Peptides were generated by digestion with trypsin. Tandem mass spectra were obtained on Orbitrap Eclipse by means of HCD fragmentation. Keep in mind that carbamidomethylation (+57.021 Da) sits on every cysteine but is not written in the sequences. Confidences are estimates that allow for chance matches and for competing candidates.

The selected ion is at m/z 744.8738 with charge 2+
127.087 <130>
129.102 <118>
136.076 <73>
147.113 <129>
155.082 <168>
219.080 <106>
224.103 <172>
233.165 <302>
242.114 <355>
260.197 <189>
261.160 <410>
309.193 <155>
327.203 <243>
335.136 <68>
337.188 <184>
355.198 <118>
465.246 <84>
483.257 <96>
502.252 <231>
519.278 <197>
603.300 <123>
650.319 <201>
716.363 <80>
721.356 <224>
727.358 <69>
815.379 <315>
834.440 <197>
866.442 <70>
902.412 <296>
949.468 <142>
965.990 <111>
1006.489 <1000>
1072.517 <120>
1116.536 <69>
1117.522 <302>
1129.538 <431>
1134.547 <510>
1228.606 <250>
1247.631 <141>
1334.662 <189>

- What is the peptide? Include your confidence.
  1. GPSLQGDLAMSGDIK, probability 0.99

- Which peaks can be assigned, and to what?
  127.087,a2
129.102,y1-H2O
147.113,y1
155.082,b2
219.080,MS internal
224.103,b3-H2O
242.114,b3
260.197,y2
327.203,a4
337.188,b4-H2O
355.198,b4
465.246,b5-H2O
483.257,b5
502.252,y5-NH3
519.278,y5
650.319,y6
716.363,y14 2+
721.356,y7
834.440,y8
949.468,y9
1006.489,y10
1116.536,y11-H2O
1117.522,y11-NH3
1134.547,y11
1247.631,y12
1334.662,y13

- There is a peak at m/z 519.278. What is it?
  Assignment for m/z 519.278: y5, i.e. the last 5 residues (SGDIK), charge 1+.

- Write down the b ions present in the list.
  b2, b3, b4 and b5.

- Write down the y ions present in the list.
  y1, y2, y5, y6, y7, y8, y9, y10, y11, y12, y13 and y14.